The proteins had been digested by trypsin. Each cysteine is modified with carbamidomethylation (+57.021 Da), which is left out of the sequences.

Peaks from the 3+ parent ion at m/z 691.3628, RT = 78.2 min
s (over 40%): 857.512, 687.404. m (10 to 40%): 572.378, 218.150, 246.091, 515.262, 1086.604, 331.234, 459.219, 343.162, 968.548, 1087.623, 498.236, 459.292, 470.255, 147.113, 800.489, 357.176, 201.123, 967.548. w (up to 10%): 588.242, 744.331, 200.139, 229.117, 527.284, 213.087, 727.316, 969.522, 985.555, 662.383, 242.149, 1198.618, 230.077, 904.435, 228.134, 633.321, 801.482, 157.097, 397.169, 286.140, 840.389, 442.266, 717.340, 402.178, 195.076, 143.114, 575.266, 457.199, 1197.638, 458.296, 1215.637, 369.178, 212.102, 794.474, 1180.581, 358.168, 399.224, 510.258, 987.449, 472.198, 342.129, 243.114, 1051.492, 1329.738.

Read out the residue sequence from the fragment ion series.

The precursor, m/z 691.3628 with charge state 3+, has neutral mass 2071.067 Da.

y series (read from the C-terminus; start 19.018, water plus a proton):
y1 147.113: +128.095 = K
y2 218.150: +71.037 = A
y3 331.234: +113.084 = L/I
y4 459.292: +128.058 = Q
y5 572.378: +113.086 = L/I
y6 687.404: +115.026 = D
y7 800.489: +113.085 = L/I
y8 857.512: +57.023 = G
y9 985.555: +128.043 = Q
y10 1086.604: +101.049 = T
y11 1215.637: +129.033 = E
The whole peptide (MH+) lies 856.44 above the last y ion, matching a gap of unknown composition

The b-ion series, read from the N-terminus, with a start of 1.007 (one proton):
b ion 157.097: +156.090 = tentatively R, or G + V, order unknown
b ion 402.178: +245.081 = tentatively M + N, order unknown
b ion 515.262: +113.084 = L/I
b ion 744.331: +229.069 = tentatively D + N, order unknown

Across the two ladders, b 744.331 to the complement of y 1215.637: 113.11 = L/I

Partial sequence: [156.090 Da][245.081 Da]L[229.069 Da]LETQGLDLQLAK. L is written for L/I.

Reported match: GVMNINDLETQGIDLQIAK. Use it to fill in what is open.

The gap of 156.090 is GV, calculated 156.090.
The gap of 245.081 is MN, calculated 245.083.
The gap of 229.069 is ND, calculated 229.070.
Peptide mass: 2071.062 Da (calculated).

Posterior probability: 0.99
Fragment annotation: {"y1": 147.113, "b2": 157.097, "y2-H2O": 200.139, "y2-NH3": 201.123, "y2": 218.150, "internal NI": 228.134, "internal DL": 229.117, "internal ND": 230.077, "internal LQ": 242.149, "internal MN": 246.091, "internal GID": 286.140, "y3": 331.234, "internal IND": 343.162, "internal DLQ": 357.176, "internal GIDL": 399.224, "b4": 402.178, "y4-NH3": 442.266, "y4": 459.292, "b5-NH3": 498.236, "b5": 515.262, "y5": 572.378, "y6": 687.404, "b7-NH3": 727.316, "b7": 744.331, "y7": 800.489, "b8-NH3": 840.389, "y8": 857.512, "y9-H2O": 967.548, "y9-NH3": 968.548, "y9": 985.555, "y10": 1086.604, "y11-H2O": 1197.638, "y11-NH3": 1198.618, "y11": 1215.637}